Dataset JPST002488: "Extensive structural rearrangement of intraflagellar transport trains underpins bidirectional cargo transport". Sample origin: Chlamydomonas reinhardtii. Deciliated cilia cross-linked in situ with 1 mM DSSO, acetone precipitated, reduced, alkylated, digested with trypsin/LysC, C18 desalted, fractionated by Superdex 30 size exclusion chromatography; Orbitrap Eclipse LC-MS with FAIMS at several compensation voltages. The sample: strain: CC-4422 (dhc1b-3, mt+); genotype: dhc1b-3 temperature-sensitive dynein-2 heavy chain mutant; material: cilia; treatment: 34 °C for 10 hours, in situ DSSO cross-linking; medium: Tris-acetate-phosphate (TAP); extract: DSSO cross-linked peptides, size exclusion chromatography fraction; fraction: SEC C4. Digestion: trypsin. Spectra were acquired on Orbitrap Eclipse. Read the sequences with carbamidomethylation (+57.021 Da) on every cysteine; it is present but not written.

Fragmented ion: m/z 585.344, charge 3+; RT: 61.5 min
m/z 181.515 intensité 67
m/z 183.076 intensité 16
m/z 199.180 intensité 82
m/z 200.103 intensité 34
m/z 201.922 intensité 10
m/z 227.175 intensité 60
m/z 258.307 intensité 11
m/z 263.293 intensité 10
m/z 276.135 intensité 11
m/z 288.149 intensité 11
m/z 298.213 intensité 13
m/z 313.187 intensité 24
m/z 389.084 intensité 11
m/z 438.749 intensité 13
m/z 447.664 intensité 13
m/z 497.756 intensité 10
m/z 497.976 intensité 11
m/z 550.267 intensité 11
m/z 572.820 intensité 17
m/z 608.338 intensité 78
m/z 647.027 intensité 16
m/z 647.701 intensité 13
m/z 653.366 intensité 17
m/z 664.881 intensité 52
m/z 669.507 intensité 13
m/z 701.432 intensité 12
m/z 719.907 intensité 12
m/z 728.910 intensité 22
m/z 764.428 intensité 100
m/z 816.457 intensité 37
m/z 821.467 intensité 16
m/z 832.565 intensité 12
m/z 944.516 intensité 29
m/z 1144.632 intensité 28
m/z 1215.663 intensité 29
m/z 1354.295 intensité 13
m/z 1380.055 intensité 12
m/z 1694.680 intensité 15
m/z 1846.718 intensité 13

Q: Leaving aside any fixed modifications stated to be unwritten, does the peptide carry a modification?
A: No, none to report.

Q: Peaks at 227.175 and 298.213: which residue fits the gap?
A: The gap is 71.038, which matches alanine (A), residue mass 71.037.

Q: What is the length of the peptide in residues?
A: 16 amino acid residues.

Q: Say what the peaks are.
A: y6 701.432, y7 816.457, y8 944.516, y10 1144.632, y10^2 572.820, y11 1215.663, y11^2 608.338, y12^2 664.881, y13^2 728.910, y14^2 764.428, b2 227.175, b3 298.213, y13-H2O^2 719.907, a2 199.180, internal AQ 200.103, internal LAQ 313.187

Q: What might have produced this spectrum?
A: LLAQIASLQDDIKGLR (confident, 99%)

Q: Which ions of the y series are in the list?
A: y6, y7, y8, y10, y11, y12, y13 and y14.